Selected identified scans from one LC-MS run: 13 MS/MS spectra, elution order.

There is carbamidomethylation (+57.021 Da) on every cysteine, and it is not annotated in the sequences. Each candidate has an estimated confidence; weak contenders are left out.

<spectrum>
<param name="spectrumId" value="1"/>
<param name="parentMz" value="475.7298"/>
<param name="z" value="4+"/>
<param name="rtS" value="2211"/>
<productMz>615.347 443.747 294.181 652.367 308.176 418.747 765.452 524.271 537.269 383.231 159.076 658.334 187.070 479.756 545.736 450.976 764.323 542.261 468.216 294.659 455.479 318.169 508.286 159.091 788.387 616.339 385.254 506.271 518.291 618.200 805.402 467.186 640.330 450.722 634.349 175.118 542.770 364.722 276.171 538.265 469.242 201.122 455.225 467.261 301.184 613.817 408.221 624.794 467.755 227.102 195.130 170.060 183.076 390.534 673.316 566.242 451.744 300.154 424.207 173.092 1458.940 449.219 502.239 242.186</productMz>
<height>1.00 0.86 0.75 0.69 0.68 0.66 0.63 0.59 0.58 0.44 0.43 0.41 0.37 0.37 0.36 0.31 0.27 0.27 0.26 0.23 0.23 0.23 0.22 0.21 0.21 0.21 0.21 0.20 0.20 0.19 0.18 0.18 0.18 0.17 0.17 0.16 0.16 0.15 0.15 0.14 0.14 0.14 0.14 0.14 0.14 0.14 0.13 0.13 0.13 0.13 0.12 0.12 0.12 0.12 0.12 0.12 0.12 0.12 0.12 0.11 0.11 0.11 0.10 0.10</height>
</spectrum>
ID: EAKPEPM(ox)EEDLPENKK [probable]
Identified fragments:
173.092 → a(2)
183.076 → b(2)-H2O
195.130 → y(3) 2+
301.184 → a(3)
308.176 → y(5) 2+
364.722 → y(6) 2+
408.221 → b(4)-H2O
449.219 → y(11) 3+
469.242 → internal PENK
518.291 → y(4)
537.269 → b(5)-H2O
542.261 → y(9)-H2O 2+
542.770 → y(9)-NH3 2+
615.347 → y(5)
624.794 → y(10) 2+
673.316 → y(11) 2+
Probably mixed in: DALKTEFK, charge 2, m/z 476.26; its peaks: b(2) 187.070, y(2) 294.181, b(3) 300.154, y(4) 524.271, y(5) 652.367, y(6) 765.452

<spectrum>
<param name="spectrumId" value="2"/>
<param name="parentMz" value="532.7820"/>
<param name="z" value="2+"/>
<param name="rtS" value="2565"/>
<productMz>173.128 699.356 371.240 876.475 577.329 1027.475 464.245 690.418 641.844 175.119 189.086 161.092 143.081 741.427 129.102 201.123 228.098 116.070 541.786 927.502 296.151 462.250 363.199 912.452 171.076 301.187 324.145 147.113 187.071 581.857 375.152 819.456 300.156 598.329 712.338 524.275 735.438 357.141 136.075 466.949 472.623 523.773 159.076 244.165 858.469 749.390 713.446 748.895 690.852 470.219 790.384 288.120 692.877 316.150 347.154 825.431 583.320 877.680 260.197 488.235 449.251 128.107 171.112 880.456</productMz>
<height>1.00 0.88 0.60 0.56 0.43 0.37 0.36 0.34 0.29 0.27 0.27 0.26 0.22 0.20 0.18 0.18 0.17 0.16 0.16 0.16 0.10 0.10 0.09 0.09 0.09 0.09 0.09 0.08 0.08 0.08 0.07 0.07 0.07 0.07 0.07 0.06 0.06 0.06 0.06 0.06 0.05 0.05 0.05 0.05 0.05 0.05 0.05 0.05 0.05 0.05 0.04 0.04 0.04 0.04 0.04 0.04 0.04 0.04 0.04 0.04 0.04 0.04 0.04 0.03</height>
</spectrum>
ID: STGELLTTSR [confident]
Identified fragments:
161.092 → a(2)
171.076 → b(2)-H2O
175.119 → y(1)
189.086 → b(2)
228.098 → b(3)-H2O
288.120 → internal TGE
300.156 → internal GEL
347.154 → a(4)
357.141 → b(4)-H2O
363.199 → y(3)
375.152 → b(4)
464.245 → y(4)
470.219 → b(5)-H2O
488.235 → b(5)
523.773 → precursor-H2O 2+
524.275 → precursor-NH3 2+
577.329 → y(5)
690.418 → y(6)
819.456 → y(7)
858.469 → y(8)-H2O
876.475 → y(8)

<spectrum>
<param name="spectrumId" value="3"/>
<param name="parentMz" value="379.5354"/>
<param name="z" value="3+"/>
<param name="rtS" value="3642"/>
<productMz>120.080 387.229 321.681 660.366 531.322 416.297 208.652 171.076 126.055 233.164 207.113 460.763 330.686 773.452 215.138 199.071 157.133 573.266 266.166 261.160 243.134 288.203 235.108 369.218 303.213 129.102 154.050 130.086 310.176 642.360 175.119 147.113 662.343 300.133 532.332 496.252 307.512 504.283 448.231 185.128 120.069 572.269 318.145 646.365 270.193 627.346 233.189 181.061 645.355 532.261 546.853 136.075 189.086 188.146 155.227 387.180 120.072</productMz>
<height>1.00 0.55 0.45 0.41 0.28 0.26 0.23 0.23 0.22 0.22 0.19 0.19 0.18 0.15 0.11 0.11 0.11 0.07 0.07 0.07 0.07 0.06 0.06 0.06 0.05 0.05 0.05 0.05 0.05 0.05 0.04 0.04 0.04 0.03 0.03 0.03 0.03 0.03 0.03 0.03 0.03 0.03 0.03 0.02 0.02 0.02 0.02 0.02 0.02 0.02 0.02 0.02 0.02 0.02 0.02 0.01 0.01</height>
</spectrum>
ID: ESFLEDIRK [confident]
Identified fragments:
120.080 → imm(F)
129.102 → y(1)-H2O
130.086 → y(1)-NH3
147.113 → y(1)
189.086 → a(2)
199.071 → b(2)-H2O
207.113 → internal SF-CO
208.652 → y(3) 2+
215.138 → internal LE-CO
233.164 → internal FL-CO
235.108 → internal SF
243.134 → internal LE
261.160 → internal FL
266.166 → y(4) 2+
270.193 → internal IR
303.213 → y(2)
307.512 → y(7) 3+
321.681 → y(5)-H2O 2+
330.686 → y(5) 2+
387.229 → y(6) 2+
416.297 → y(3)
460.763 → y(7) 2+
504.283 → y(8) 2+
531.322 → y(4)
642.360 → y(5)-H2O
660.366 → y(5)
773.452 → y(6)

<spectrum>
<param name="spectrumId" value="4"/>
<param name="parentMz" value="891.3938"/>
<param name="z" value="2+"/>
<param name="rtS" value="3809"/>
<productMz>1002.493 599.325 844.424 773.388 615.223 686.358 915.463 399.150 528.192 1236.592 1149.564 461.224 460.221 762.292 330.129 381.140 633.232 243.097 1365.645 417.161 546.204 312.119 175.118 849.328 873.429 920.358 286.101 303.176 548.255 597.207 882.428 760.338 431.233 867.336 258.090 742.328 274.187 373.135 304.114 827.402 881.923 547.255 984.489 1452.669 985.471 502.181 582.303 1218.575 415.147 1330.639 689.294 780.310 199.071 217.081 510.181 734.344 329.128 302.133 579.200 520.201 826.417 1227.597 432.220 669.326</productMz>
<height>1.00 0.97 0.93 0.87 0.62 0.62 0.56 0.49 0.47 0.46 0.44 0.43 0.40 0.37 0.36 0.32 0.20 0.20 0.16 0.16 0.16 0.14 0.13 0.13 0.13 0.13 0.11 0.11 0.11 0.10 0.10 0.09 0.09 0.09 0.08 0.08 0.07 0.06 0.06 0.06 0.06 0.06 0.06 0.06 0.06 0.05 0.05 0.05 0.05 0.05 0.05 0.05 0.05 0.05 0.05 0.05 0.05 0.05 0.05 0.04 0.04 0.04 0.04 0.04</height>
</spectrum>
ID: (ac)-AESSESFSAASSPAQQR [confident]
Identified fragments:
175.118 → y(1)
199.071 → internal ES-H2O
217.081 → internal ES
243.097 → b(2)
286.101 → internal ESS-H2O
302.133 → a(3)
303.176 → y(2)
304.114 → internal ESS
312.119 → b(3)-H2O
330.129 → b(3)
399.150 → b(4)-H2O
417.161 → b(4)
431.233 → y(3)
528.192 → b(5)-H2O
546.204 → b(5)
582.303 → y(5)-NH3
599.325 → y(5)
615.223 → b(6)-H2O
633.232 → b(6)
669.326 → y(6)-NH3
686.358 → y(6)
762.292 → b(7)-H2O
773.388 → y(7)
780.310 → b(7)
826.417 → y(8)-H2O
827.402 → y(8)-NH3
844.424 → y(8)
849.328 → b(8)-H2O
867.336 → b(8)
915.463 → y(9)
920.358 → b(9)-H2O
984.489 → y(10)-H2O
985.471 → y(10)-NH3
1002.493 → y(10)
1149.564 → y(11)
1218.575 → y(12)-H2O
1236.592 → y(12)
1365.645 → y(13)
1452.669 → y(14)

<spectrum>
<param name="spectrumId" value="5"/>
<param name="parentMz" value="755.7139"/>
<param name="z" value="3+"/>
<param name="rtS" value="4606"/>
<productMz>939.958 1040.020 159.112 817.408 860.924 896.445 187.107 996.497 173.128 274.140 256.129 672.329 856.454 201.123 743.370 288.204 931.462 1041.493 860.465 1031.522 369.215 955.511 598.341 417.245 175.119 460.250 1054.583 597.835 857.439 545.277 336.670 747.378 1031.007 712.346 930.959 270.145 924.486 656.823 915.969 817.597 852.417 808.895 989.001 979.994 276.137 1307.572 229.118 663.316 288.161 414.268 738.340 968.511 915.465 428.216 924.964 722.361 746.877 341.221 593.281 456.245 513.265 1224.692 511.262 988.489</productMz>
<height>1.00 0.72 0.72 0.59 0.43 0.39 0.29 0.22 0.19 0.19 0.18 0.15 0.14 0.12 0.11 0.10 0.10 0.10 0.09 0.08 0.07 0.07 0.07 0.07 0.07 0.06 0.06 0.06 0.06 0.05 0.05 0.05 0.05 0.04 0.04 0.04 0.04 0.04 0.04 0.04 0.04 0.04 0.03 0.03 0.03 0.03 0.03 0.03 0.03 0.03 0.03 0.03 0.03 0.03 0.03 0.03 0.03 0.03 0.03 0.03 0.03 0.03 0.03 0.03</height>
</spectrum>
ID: SVSLSASPIVCYQANRDELR [confident]
Identified fragments:
159.112 → a(2)
173.128 → internal SL-CO
175.119 → y(1)
187.107 → b(2)
201.123 → internal SL
256.129 → b(3)-H2O
274.140 → b(3)
288.204 → y(2)
369.215 → b(4)-H2O
417.245 → y(3)
456.245 → b(5)-H2O
712.346 → y(11) 2+
808.895 → y(13)-NH3 2+
817.408 → y(13) 2+
852.417 → y(14)-NH3 2+
860.924 → y(14) 2+
896.445 → y(15) 2+
930.959 → y(16)-H2O 2+
931.462 → y(16)-H2O 2+ isotope
939.958 → y(16) 2+
996.497 → y(17) 2+
1031.007 → y(18)-H2O 2+
1040.020 → y(18) 2+
1307.572 → y(10)-NH3
Probably mixed in: SGFQQAASEHGLVVIAPDTSPR, charge 3, m/z 756.38; its peaks: y(4) 460.250, y(6) 672.329, y(7) 743.370, y(8) 856.454, y(10) 1054.583, y(12) 1224.692

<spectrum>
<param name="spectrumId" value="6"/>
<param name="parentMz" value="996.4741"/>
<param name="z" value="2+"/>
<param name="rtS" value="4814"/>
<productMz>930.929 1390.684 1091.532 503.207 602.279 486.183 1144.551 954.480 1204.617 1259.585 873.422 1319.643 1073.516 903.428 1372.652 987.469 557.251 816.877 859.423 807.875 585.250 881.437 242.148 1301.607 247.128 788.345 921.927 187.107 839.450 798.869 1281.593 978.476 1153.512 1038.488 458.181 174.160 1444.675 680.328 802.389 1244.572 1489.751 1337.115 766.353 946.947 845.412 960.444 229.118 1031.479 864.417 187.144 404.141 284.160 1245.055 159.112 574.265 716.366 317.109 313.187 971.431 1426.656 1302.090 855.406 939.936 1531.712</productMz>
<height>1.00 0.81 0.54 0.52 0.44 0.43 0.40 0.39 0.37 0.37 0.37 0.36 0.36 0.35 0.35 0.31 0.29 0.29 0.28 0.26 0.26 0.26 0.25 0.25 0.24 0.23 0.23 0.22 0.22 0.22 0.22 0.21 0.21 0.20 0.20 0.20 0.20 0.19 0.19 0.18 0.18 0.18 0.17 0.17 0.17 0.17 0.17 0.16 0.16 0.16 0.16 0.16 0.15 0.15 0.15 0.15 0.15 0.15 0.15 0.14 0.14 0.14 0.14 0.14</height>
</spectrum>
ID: VSSDNVADLHDKYSTLDL [confident]
Identified fragments:
159.112 → a(2)
187.107 → b(2)
229.118 → y(2)-H2O
247.128 → y(2)
317.109 → internal SDN
404.141 → internal SSDN
486.183 → b(5)-NH3
503.207 → b(5)
585.250 → b(6)-NH3
602.279 → b(6)
766.353 → b(14) 2+
788.345 → b(8)
802.389 → y(14) 2+
807.875 → b(15)-H2O 2+
816.877 → b(15) 2+
839.450 → y(7)
864.417 → b(16)-H2O 2+
873.422 → b(16) 2+
903.428 → y(16) 2+
921.927 → b(17)-H2O 2+
930.929 → b(17) 2+
946.947 → y(17) 2+
954.480 → y(8)
987.469 → precursor-H2O 2+
1038.488 → b(10)
1073.516 → y(9)-H2O
1091.532 → y(9)
1153.512 → b(11)
1204.617 → y(10)
1281.593 → b(12)
1319.643 → y(11)
1372.652 → y(12)-H2O
1390.684 → y(12)
1426.656 → b(13)-H2O
1444.675 → b(13)
1489.751 → y(13)
1531.712 → b(14)

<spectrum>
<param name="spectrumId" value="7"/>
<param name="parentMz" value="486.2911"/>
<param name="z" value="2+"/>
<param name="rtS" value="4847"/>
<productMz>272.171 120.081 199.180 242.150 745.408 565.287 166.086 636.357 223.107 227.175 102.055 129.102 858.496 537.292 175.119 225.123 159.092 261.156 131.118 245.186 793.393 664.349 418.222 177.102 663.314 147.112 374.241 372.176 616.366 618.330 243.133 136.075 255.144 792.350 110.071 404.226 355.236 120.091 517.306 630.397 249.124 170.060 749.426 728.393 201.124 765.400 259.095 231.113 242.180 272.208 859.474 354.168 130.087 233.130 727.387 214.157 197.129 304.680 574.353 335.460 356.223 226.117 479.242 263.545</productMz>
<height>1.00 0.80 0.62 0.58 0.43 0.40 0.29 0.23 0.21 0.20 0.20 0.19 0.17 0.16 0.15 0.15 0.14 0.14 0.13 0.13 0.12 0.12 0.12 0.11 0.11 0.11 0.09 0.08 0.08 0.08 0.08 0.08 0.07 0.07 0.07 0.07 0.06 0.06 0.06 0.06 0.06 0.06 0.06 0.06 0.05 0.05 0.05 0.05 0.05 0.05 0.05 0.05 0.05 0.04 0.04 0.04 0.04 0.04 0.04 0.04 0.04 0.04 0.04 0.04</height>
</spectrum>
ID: LLEELLNK [confident]
Identified fragments:
102.055 → imm(E)
129.102 → y(1)-H2O
130.087 → y(1)-NH3
147.112 → y(1)
199.180 → a(2)
227.175 → b(2)
261.156 → y(2)
354.168 → internal LEE-H2O
356.223 → b(3)
372.176 → internal LEE
374.241 → y(3)
616.366 → y(5)
727.387 → y(6)-H2O
728.393 → y(6)-NH3
745.408 → y(6)
858.496 → y(7)
Probably mixed in: RGFGFVEFEDPR, charge 3, m/z 485.90; its peaks: y(1) 175.119, y(2) 272.171, b(4) 418.222, b(5) 565.287, y(5) 663.314, y(6) 792.350

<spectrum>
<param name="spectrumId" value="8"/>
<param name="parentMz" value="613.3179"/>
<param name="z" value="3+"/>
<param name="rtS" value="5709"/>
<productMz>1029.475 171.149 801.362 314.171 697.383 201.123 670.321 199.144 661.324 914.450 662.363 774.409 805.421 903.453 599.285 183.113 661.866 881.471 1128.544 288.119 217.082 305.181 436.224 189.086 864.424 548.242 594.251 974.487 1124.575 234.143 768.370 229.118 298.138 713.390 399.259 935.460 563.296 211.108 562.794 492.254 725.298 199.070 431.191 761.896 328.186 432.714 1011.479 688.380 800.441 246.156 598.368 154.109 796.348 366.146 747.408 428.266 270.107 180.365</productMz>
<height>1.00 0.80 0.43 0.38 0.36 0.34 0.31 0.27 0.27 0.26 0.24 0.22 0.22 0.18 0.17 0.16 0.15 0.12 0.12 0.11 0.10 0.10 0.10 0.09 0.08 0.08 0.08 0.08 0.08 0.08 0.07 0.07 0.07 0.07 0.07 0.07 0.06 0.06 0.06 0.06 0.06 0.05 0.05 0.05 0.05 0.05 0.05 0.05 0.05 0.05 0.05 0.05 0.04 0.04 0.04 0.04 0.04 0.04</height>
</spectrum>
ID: EVSEAVVDKLESEYLK [probable]
Identified fragments:
201.123 → a(2)
211.108 → b(2)-H2O
229.118 → b(2)
270.107 → internal SEA-H2O
288.119 → internal SEA
298.138 → b(3)-H2O
314.171 → internal VVD
432.714 → y(7)-NH3 2+
562.794 → y(9) 2+
563.296 → y(9) 2+ isotope
661.866 → y(11) 2+
688.380 → y(12)-H2O 2+
697.383 → y(12) 2+
761.896 → y(13) 2+
768.370 → y(6)
805.421 → y(14) 2+
864.424 → y(7)-NH3
881.471 → y(7)
1124.575 → y(9)
Probably mixed in: RFDEILEASDGIM(ox)VAR, charge 3, m/z 613.31; its peaks: y(2) 246.156, b(4) 548.242, y(6) 662.363, b(6) 774.409, b(7) 903.453, y(9) 935.460, b(8) 974.487

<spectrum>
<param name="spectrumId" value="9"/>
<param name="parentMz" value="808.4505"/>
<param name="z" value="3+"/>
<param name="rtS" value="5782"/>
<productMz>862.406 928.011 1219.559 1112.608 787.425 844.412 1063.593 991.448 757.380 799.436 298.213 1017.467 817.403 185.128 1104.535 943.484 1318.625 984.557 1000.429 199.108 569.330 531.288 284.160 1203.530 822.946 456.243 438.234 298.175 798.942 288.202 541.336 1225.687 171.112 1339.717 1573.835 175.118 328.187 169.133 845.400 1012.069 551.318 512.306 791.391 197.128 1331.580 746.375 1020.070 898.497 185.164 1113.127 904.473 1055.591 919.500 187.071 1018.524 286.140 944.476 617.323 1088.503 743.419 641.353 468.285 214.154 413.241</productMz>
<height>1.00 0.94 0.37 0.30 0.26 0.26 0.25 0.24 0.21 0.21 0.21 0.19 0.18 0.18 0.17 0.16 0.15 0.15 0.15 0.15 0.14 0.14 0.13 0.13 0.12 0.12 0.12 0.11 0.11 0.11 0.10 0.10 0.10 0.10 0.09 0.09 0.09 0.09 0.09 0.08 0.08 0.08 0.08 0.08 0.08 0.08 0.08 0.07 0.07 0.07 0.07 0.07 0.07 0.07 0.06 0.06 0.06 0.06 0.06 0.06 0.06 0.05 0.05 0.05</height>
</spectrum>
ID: TPVSALPLAPNHLGGGPIVLGAESR [probable]
Identified fragments:
171.112 → a(2)
175.118 → y(1)
199.108 → b(2)
284.160 → internal PVS
298.175 → b(3)
438.234 → b(5)-H2O
456.243 → b(5)
541.336 → a(6)
551.318 → b(6)-H2O
569.330 → b(6)
787.425 → y(16) 2+
822.946 → y(17) 2+
919.500 → y(19)-NH3 2+
928.011 → y(19) 2+
984.557 → y(20) 2+
1020.070 → y(21) 2+
1055.591 → y(11)
1063.593 → y(22) 2+
1112.608 → y(12)
1113.127 → y(23) 2+
1225.687 → y(13)
1573.835 → y(16)
Probably mixed in: AILVDLEPGTMDSVR, charge 2, m/z 808.42; its peaks: b(2) 185.128, b(3) 298.213, b(5) 512.306, y(8) 862.406, y(9) 991.448, y(10) 1104.535, y(11) 1219.559, y(12) 1318.625

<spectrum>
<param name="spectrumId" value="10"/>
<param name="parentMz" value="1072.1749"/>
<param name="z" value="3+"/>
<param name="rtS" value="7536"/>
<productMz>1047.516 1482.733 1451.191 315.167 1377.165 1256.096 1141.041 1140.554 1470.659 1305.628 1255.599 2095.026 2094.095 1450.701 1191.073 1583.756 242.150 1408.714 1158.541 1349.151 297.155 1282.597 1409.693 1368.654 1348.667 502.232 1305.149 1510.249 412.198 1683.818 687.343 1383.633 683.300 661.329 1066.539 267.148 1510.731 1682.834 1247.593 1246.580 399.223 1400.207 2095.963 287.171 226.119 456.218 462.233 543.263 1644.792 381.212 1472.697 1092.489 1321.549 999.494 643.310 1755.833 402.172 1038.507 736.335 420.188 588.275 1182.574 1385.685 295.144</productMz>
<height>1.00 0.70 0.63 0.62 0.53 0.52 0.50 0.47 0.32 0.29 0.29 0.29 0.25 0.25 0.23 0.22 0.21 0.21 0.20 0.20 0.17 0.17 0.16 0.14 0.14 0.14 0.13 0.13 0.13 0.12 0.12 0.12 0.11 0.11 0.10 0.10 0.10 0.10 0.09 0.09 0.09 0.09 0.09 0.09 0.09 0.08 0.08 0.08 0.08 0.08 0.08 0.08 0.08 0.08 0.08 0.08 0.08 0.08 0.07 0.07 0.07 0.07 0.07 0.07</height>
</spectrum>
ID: NSLFGSVETWPWQVLSTGGKEEVSYEER [confident]
Identified fragments:
287.171 → a(3)
297.155 → b(3)-H2O
315.167 → b(3)
412.198 → internal PWQ
462.233 → b(4)
502.232 → b(5)-NH3
588.275 → b(6)-H2O
683.300 → y(5)
687.343 → b(7)-H2O
1038.507 → y(18)-H2O 2+
1047.516 → y(18) 2+
1140.554 → y(19) 2+
1182.574 → y(20)-NH3 2+
1191.073 → y(20) 2+
1246.580 → y(21)-H2O 2+
1255.599 → y(21) 2+
1256.096 → y(21) 2+ isotope
1282.597 → y(11)
1305.149 → y(22) 2+
1348.667 → y(23) 2+
1368.654 → y(24)-NH3 2+
1377.165 → y(24) 2+
1383.633 → y(12)
1450.701 → y(25) 2+
1451.191 → y(25) 2+ isotope
1470.659 → y(13)
1583.756 → y(14)
1682.834 → y(15)

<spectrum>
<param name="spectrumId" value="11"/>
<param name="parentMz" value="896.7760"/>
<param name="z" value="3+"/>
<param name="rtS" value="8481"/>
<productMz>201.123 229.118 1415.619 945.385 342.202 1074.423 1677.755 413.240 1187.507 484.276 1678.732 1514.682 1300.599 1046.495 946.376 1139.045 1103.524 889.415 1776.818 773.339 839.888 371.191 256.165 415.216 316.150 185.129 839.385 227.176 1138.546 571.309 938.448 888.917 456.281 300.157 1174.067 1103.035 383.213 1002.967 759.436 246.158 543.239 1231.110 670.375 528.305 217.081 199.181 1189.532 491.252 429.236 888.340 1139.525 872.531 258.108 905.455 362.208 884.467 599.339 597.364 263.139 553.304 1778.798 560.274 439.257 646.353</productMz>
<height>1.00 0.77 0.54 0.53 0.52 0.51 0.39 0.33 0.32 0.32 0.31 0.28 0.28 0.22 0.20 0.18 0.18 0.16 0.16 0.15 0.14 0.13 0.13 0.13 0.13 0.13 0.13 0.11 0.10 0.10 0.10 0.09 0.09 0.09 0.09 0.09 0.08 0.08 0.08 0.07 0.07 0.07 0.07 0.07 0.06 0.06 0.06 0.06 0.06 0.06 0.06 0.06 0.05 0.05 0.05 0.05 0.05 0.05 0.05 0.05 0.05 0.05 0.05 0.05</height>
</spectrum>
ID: DILAALSEVVYVDLLEGDTECHAR [confident]
Identified fragments:
185.129 → internal LA
199.181 → internal IL-CO
201.123 → a(2)
217.081 → internal SE
227.176 → internal IL
229.118 → b(2)
246.158 → y(2)
256.165 → internal LAA
263.139 → internal VY
300.157 → internal LEG
316.150 → internal SEV
342.202 → b(3)
362.208 → internal VVY
383.213 → y(3)
413.240 → b(4)
415.216 → internal SEVV
429.236 → internal LSEV
456.281 → a(5)
484.276 → b(5)
491.252 → internal EVVY
543.239 → y(4)
597.364 → b(6)
773.339 → y(6)
839.385 → y(14) 2+
839.888 → y(14) 2+ isotope
888.917 → y(15) 2+
889.415 → y(15) 2+ isotope
938.448 → y(16) 2+
945.385 → y(8)
1002.967 → y(17) 2+
1046.495 → y(18) 2+
1074.423 → y(9)
1103.035 → y(19) 2+
1138.546 → y(20) 2+
1139.045 → y(20) 2+ isotope
1174.067 → y(21) 2+
1187.507 → y(10)
1300.599 → y(11)
1415.619 → y(12)
1514.682 → y(13)
1677.755 → y(14)
1776.818 → y(15)

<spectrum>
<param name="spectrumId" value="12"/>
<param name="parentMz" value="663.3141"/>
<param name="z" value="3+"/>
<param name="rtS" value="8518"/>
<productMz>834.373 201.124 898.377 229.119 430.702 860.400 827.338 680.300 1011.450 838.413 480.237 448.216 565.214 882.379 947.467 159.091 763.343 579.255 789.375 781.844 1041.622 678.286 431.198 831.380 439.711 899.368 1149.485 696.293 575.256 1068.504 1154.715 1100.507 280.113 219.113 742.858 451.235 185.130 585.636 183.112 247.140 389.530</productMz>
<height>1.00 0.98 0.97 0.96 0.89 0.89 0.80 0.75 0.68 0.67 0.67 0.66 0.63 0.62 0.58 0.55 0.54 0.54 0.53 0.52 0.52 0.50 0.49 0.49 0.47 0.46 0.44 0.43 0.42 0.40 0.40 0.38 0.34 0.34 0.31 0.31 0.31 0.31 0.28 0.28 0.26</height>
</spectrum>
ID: CFAADIISVLAM(ox)TMSGER [probable]
Identified fragments:
280.113 → a(2)
448.216 → y(4)
565.214 → b(5)
579.255 → y(5)
678.286 → b(6)
680.300 → y(6)
763.343 → y(7)-CH4SO
827.338 → y(7)
834.373 → y(8)-CH4SO
860.400 → b(8)-H2O
898.377 → y(8)
1011.450 → y(9)

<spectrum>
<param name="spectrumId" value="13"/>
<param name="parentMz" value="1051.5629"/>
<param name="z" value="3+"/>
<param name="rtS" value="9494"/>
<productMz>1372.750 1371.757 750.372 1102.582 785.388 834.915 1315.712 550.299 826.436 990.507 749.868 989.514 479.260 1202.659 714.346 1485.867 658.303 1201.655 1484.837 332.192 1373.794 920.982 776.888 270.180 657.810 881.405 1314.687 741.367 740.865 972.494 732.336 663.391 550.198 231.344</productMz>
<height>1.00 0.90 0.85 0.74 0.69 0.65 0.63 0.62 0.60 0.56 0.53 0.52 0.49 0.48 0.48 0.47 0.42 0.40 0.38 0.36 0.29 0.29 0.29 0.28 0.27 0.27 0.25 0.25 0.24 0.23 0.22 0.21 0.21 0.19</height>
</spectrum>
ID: GTWNGPWVSTEVLAAVIGIVIYYLAFNAK [probable]
Identified fragments:
270.180 → internal VIG
332.192 → y(3)
479.260 → y(4)
550.299 → y(5)
663.391 → y(6)
826.436 → y(7)
881.405 → b(8)-NH3
972.494 → y(8)-NH3
989.514 → y(8)
1102.582 → y(9)
1201.655 → y(10)
1202.659 → y(10) isotope
1371.757 → y(12)
1372.750 → y(12) isotope
1484.837 → y(13)

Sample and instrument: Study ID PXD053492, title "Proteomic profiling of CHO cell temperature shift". The biological source of the sample is Cricetulus griseus. The study asks how lowering culture temperature changes the proteome of a monoclonal antibody-producing CHO-K1 cell line. Shake-flask cultures were grown at 37 °C, and after 48 h some flasks were shifted to 31 °C while the others stayed at 37 °C. Cells were sampled for label-free LC-MS/MS proteomics. Cells were lysed in RIPA buffer with sonication, then digested with trypsin by semi-automated SP3. Peptides were separated by nano C18 reversed-phase LC with a 150 min gradient and analysed by Orbitrap DDA (top 20 HCD) in positive mode. Experimental condition: strain: CHO-K1 (monoclonal antibody producing); material: cells; medium: SFM-II; treatment: 37 °C (no shift). Cleavage enzyme: trypsin. MS2 spectra: HCD, acquired on Orbitrap Eclipse.